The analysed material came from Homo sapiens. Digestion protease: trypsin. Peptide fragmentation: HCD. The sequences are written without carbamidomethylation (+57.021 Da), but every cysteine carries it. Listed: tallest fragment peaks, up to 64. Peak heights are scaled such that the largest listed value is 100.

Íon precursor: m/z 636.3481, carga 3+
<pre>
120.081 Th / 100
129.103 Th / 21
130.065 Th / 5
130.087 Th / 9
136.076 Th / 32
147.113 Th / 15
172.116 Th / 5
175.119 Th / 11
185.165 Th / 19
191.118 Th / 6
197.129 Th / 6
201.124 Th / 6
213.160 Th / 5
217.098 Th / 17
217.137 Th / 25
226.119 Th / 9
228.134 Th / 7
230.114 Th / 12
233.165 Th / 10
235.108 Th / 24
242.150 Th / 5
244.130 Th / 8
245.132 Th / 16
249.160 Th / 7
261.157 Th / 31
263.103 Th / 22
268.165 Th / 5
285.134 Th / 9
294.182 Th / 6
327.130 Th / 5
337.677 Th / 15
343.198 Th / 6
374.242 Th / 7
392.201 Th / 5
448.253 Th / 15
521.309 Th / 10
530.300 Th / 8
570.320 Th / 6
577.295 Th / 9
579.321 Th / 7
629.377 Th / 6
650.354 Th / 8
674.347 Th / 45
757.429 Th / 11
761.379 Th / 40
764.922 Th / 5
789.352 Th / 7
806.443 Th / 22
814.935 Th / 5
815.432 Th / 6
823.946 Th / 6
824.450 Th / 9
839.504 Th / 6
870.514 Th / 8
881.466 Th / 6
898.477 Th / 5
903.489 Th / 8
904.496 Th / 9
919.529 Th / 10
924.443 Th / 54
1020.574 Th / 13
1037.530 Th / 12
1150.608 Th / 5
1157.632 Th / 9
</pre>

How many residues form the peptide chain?
Number of residues: 17.

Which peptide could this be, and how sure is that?
MLLTAVQLLYSPESSVR
Estimated confidence: 0.99

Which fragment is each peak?
m/z 175.119: y1
m/z 448.253: y4
m/z 577.295: y5
m/z 674.347: y6
m/z 337.677: y6(2+)
m/z 761.379: y7
m/z 924.443: y8
m/z 1037.530: y9
m/z 1150.608: y10
m/z 245.132: b2
m/z 530.300: b5
m/z 757.429: b7
m/z 870.514: b8
m/z 217.137: a2
m/z 136.076: imm. Y
Probable co-eluting peptide: FDTQLFHTIGVEFLNK (3+, m/z 637.00): y1 147.113, y2 261.157, b2 263.103, y3 374.242, y4 521.309, y5 650.354, y7 806.443, y8 919.529, y9 1020.574, y10 1157.632